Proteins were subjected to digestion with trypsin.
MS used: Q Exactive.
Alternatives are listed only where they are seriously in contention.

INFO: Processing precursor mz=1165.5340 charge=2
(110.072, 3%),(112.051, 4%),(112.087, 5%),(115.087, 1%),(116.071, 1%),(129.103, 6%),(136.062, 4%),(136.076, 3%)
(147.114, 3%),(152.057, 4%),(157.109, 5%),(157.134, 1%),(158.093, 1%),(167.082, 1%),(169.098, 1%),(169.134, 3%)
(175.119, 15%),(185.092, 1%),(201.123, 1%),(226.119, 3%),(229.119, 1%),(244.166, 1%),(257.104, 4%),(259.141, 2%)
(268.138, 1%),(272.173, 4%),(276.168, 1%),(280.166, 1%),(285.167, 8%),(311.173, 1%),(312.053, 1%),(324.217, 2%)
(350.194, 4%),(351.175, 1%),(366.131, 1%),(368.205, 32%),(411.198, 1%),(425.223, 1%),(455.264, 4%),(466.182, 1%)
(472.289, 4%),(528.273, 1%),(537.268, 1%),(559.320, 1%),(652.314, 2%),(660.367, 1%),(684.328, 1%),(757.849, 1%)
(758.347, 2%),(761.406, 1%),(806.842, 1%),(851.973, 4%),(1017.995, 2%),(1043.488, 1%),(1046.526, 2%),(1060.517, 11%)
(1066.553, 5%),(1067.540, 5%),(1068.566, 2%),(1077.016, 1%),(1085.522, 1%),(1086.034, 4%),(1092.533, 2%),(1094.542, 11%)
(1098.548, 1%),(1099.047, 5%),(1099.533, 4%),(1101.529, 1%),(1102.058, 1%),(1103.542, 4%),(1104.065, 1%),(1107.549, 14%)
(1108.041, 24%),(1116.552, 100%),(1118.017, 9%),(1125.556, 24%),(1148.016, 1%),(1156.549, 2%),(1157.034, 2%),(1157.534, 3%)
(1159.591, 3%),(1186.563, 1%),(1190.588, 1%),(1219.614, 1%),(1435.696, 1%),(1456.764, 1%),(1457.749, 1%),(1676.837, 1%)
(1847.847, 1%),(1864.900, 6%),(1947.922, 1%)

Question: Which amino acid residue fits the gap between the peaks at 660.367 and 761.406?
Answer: Gap: 101.039 | Match: threonine (T) | Residue mass: 101.048

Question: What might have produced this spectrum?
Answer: RQT[+79.9663]GMGALGSTSGPGMTTSPVTR
Certainty: 99%
Lower-ranked matches: none close

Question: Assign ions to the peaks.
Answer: immonium R-NH3 112.087; y1-H2O 157.109; y1-NH3 158.093; int. SP-H2O 167.082; y1 175.119; int. SP 185.092; int. VT 201.123; y2-NH3 259.141; b2-NH3 268.138; y2 276.168; b2 285.167; b3-H3PO4 368.205; b4-H3PO4 425.223; y4-NH3 455.264; b3 466.182; y4 472.289; y5 559.320; y6 660.367; b7-H3PO4 684.328; y7 761.406; y10 1046.526; y11-H2O 1085.522; y11 1103.542; precursor-H3PO4++ 1116.552; precursor-H2O++ 1156.549; precursor-NH3++ 1157.034; precursor-NH3++ 13C 1157.534; b13-H3PO4 1186.563; y12 1190.588; y15 1435.696; y18 1676.837; y20-NH3 1847.847; y20 1864.900; y21-H3PO4 1947.922

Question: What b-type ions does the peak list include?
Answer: b2 and b3.

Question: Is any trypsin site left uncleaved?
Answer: missed=1; after R1.